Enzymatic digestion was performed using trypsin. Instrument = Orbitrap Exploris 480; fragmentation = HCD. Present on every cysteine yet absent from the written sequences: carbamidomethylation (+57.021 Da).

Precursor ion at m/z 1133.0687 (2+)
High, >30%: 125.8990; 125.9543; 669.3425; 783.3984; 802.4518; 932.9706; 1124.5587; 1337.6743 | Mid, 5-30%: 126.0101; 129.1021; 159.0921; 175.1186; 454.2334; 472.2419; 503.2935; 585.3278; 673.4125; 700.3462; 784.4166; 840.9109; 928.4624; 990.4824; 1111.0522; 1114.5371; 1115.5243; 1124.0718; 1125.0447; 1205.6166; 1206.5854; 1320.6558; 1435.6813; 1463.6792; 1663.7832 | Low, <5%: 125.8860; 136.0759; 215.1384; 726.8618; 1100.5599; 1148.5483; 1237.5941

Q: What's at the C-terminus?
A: R (arginine).

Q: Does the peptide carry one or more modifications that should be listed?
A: Negative.

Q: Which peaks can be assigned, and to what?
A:
- 175.1186: y1+
- 673.4125: y6+
- 802.4518: y7+
- 1337.6743: y12+
- 669.3425: y12++
- 726.8618: y13++
- 783.3984: y14++
- 840.9109: y15++
- 932.9706: y17++
- 990.4824: y18++
- 215.1384: b2+
- 472.2419: b5+
- 585.3278: b6+
- 700.3462: b7+
- 928.4624: b9+
- 1148.5483: b11+
- 1463.6792: b14+
- 1663.7832: b16+
- 1100.5599: y10-NH3+
- 1320.6558: y12-NH3+
- 1435.6813: y13-NH3+
- 454.2334: b5-H2O+
- 1124.0718: precursor-H2O++
- 1124.5587: precursor-NH3++
- 136.0759: Y immonium

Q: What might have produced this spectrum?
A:
1. ITADALDLDGYTVDEALASRR	high

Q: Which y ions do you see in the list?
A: y1, y6, y7, y12, y13, y14, y15, y17 and y18.

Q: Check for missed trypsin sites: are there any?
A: Yes, 1; the enzyme did not cut after R20.

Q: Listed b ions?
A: b2, b5, b6, b7, b9, b11, b14 and b16.

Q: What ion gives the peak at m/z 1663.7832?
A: Ion b16+ is the peak at m/z 1663.7832: the first 16 residues (ITADALDLDGYTVDEA), charge 1+.